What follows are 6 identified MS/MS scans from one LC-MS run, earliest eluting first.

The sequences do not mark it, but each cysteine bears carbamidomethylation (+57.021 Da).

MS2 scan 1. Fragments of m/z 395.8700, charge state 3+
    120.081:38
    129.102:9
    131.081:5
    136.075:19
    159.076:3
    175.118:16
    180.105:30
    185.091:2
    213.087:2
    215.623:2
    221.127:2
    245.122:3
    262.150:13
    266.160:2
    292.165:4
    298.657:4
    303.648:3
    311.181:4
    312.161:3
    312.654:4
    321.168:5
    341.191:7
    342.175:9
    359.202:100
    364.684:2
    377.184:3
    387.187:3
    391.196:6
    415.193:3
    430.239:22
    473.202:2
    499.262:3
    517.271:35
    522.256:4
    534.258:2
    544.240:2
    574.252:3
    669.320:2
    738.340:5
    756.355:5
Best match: YKETFSAPSR, strong
Peak labels:
* 359.202 = y3
* 120.081 = Imm-F
* 517.271 = y5
* 180.105 = y3(2+)
* 430.239 = y4
* 136.075 = Imm-Y
* 175.118 = y1
* 262.150 = y2
* 342.175 = y3-17
* 341.191 = y3-18
* 131.081 = int SA-28
* 756.355 = b6
* 738.340 = b6-18
* 522.256 = b4
* 292.165 = b2
* 499.262 = y5-18
* 245.122 = y2-17
* 159.076 = int SA
* 215.623 = y4(2+)
* 185.091 = int PS
* 669.320 = b5

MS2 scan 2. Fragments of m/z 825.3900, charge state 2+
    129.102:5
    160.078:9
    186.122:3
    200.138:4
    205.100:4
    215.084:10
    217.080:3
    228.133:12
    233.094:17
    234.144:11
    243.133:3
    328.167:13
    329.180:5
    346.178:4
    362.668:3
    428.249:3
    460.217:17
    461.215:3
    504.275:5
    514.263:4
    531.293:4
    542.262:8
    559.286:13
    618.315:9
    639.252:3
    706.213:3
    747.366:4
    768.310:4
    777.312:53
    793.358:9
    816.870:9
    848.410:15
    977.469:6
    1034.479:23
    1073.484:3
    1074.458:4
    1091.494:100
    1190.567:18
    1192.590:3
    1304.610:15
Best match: MTLNVGGETENNGVSK, very strong
Peak labels:
* 1091.494 = y11
* 1034.479 = y10
* 1190.567 = y12
* 233.094 = b2
* 460.217 = b4
* 1304.610 = y13
* 848.410 = y8
* 328.167 = b3-18
* 559.286 = b5
* 228.133 = int LN
* 234.144 = y2
* 215.084 = b2-18
* 618.315 = y6
* 816.870 = p-17(2+)
* 542.262 = b5-17
* 977.469 = y9
* 129.102 = y1-18
* 329.180 = int TLN
* 504.275 = y5
* 531.293 = a5
* 205.100 = a2
* 747.366 = y7
* 1074.458 = y11-17
* 200.138 = int LN-28
* 346.178 = b3
* 428.249 = int TLNV
* 1073.484 = y11-18

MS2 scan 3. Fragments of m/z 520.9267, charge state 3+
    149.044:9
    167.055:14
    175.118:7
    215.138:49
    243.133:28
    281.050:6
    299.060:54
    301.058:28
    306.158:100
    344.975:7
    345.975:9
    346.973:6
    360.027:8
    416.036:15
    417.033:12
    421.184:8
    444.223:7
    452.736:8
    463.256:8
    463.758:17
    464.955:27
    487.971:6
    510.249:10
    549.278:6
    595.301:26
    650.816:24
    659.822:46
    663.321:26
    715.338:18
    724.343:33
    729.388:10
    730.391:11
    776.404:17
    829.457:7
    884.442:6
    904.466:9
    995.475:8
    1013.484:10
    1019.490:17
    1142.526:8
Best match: IEEGLDQINKDMR, very strong
Peak labels:
* 306.158 = y2
* 215.138 = a2
* 659.822 = y11(2+)
* 724.343 = y12(2+)
* 243.133 = b2
* 595.301 = y10(2+)
* 663.321 = y5
* 650.816 = y11-18(2+)
* 715.338 = y12-18(2+)
* 1019.490 = y8
* 776.404 = y6
* 510.249 = y8(2+)
* 904.466 = y7
* 421.184 = y3
* 452.736 = y7(2+)
* 175.118 = y1
* 444.223 = y7-17(2+)
* 549.278 = y4

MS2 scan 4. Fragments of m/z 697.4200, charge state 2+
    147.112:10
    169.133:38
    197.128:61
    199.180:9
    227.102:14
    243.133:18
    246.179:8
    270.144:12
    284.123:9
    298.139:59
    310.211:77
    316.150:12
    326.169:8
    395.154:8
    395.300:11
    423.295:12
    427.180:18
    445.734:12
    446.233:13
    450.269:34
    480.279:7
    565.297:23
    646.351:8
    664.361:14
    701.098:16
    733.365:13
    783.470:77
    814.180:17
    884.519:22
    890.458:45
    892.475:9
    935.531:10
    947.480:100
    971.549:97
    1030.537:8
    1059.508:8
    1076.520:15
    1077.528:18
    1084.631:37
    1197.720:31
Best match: PVLISTPTPTIVR, strong
Peak labels:
* 971.549 = y9
* 310.211 = b3
* 783.470 = y7
* 197.128 = b2
* 169.133 = a2
* 1084.631 = y10
* 1197.720 = y11
* 884.519 = y8
* 423.295 = b4
* 395.300 = a4

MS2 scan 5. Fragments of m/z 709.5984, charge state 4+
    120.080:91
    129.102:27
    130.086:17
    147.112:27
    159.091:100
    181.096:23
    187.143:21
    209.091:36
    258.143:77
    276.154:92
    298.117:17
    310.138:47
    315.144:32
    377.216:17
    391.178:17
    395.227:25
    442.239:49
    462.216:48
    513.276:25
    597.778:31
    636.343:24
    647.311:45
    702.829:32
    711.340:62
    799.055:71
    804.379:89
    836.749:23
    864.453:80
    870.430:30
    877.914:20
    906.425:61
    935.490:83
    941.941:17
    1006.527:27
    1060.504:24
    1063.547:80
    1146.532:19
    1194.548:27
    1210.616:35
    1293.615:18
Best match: EPTLGRLDAAGFWQVWQRFDADEK, very strong
Peak labels:
* 159.091 = Imm-W
* 276.154 = y2
* 120.080 = Imm-F
* 804.379 = y12(2+)
* 935.490 = b9-18
* 1063.547 = b11-18
* 864.453 = b8-18
* 258.143 = y2-18
* 799.055 = y20(3+)
* 711.340 = y11(2+)
* 906.425 = y14(2+)
* 442.239 = int GRLD
* 462.216 = y4
* 310.138 = b3-18
* 647.311 = y10(2+)
* 209.091 = b2-18
* 1210.616 = b12-18
* 702.829 = y11-17(2+)
* 315.144 = int WQ
* 597.778 = y9(2+)
* 870.430 = y22(3+)
* 1194.548 = y9
* 1006.527 = b10-18
* 147.112 = y1
* 129.102 = y1-18
* 636.343 = b6-18
* 836.749 = y21(3+)
* 877.914 = y13(2+)
* 1293.615 = y10
* 130.086 = y1-17
* 941.941 = y15(2+)
* 391.178 = y3

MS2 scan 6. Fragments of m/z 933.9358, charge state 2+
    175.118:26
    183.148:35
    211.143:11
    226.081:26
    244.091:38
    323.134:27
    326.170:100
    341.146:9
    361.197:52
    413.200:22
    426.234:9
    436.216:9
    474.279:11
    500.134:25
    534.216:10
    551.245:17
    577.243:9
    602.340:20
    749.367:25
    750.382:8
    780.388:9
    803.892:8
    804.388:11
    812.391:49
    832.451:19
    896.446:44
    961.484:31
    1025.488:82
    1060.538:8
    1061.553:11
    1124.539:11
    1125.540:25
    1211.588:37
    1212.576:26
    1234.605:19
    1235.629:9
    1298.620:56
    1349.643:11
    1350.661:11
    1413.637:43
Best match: ENPLDSSVEFM(+15.99)QIWR, very strong
Peak labels:
* 326.170 = int PLD
* 1025.488 = y7
* 1298.620 = y10
* 361.197 = y2
* 812.391 = y13(2+)
* 896.446 = y6
* 1413.637 = y11
* 244.091 = b2
* 1211.588 = y9
* 183.148 = int PL-28
* 961.484 = y7-64
* 323.134 = b3-18
* 175.118 = y1
* 226.081 = b2-18
* 749.367 = y5
* 413.200 = int PLDS
* 602.340 = y4
* 551.245 = b5-18
* 474.279 = y3
* 804.388 = y13-17(2+) isotope
* 211.143 = int PL
* 1349.643 = y11-64
* 1124.539 = y8
* 436.216 = b4-18
* 341.146 = b3
* 780.388 = y13-64(2+)
* 803.892 = y13-17(2+)

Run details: Sample origin: Homo sapiens. The proteins had been digested by trypsin. The data were collected using HCD fragmentation.